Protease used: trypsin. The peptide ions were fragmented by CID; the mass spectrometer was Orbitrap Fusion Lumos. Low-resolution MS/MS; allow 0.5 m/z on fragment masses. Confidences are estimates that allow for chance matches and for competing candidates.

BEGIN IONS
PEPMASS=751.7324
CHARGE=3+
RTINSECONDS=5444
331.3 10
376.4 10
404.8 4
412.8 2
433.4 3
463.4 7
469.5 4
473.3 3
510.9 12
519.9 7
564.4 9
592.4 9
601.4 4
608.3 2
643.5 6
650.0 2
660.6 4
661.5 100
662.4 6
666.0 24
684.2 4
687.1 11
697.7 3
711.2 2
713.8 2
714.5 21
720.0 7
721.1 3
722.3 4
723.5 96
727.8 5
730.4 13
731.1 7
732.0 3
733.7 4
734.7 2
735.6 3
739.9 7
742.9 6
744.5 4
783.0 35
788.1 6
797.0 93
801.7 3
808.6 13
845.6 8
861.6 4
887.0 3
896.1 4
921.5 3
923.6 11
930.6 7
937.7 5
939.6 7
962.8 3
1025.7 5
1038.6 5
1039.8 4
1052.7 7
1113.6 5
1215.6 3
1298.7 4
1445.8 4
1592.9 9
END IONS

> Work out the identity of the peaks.
331.3: y_4++; 376.4: y_1; 404.8: y_5++; 412.8: b_5++; 463.4: y_2; 469.5: b_6++; 510.9: b_7-H2O++; 519.9: b_7++; 564.4: y_3; 592.4: b_8-H2O++ or b_3-NH3; 601.4: b_8++; 608.3: y_8++; 643.5: y_4-H2O; 661.5: y_4; 662.4: y_4 isotope; 666.0: b_9++; 714.5: b_10-H2O++; 723.5: b_10++; 797.0: b_11++; 808.6: y_5; 845.6: b_12++; 896.1: b_13++; 923.6: y_6; 930.6: b_14-H2O++; 937.7: b_6; 939.6: b_14++; 1038.6: b_7; 1039.8: b_7 isotope; 1052.7: y_7; 1215.6: y_8; 1298.7: y_9-H2O; 1445.8: b_10; 1592.9: b_11

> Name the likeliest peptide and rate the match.
(tmt)-IHETNLTYEDFPTSK(tmt)
Est. probability: 0.99

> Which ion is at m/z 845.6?
m/z 845.6 corresponds to b_12++, i.e. the first 12 residues (IHETNLTYEDFP), charge 2+.

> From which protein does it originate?
E3 ubiquitin-protein ligase TRIM62 (TRIM62, Q9BVG3), residues 259 to 273.

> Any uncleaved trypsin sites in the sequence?
Zero.

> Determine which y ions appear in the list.
y1, y2, y3, y4, y5, y6, y7 and y8.